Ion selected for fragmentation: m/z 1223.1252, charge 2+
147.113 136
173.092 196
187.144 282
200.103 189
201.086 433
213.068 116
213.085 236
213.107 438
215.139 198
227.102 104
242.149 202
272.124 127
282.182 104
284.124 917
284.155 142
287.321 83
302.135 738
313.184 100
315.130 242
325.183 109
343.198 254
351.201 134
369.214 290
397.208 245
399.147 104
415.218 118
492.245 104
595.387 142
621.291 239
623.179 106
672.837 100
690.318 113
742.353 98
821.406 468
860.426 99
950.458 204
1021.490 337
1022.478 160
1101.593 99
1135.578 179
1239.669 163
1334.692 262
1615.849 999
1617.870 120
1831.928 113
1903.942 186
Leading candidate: AETIQADTPALSLIAETVEDMVK 99%
Molecular formula: C105H177N25O39S | Precursor error: +0.1 ppm | Explained intensity: 70% | Protein's organism: Homo sapiens | Measured neutral mass: 2444.236 Da | Order not shown by the fragments: A1-E2, Q5-A6, D7-T8, P9-L11, S12-I14, T17-V18, D20-V22
Fragment ions: 147.113 = y1; 173.092 = a2; 187.144 = TI-CO internal; 200.103 = QA internal; 201.086 = b2; 215.139 = TI internal; 242.149 = IQ internal; 282.182 = PAL internal; 284.124 = b3-H2O; 302.135 = b3; 313.184 = IQA internal; 315.130 = QAD internal; 343.198 = TIQ internal; 369.214 = PALS internal; 397.208 = b4-H2O; 415.218 = b4; 492.245 = y4; 621.291 = y5; 821.406 = y7; 950.458 = y8; 1021.490 = y9; 1334.692 = y12; 1615.849 = y15; 1831.928 = y17

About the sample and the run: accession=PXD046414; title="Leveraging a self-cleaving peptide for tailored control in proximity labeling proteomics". Species sampled: Homo sapiens. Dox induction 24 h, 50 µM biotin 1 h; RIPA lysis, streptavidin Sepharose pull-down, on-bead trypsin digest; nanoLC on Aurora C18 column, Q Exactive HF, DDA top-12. Proteins were digested with trypsin. Instrument of acquisition: Q Exactive HF. Note that fragments of known charge are reported as if singly charged.